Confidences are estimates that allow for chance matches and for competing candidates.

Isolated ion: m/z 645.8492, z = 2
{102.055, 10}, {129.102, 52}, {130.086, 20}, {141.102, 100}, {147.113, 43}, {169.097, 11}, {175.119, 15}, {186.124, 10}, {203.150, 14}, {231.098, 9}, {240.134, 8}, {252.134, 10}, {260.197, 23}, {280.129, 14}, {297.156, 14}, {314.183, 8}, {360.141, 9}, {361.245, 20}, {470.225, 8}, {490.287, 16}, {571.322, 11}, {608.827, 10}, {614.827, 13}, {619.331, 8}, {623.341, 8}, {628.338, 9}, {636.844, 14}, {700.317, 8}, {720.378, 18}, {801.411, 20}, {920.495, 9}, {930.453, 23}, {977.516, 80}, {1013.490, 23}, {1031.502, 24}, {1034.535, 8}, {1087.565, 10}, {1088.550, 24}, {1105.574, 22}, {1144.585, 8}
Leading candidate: unassigned
Precursor neutral mass: 1289.684 Da

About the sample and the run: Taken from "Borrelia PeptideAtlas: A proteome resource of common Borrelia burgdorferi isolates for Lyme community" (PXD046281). organism=Borreliella burgdorferi. Conditions of this sample: run type: fraction series; strain: B31-5A4; extract: total proteome, high pH reversed-phase fractionation; fraction: fraction 8.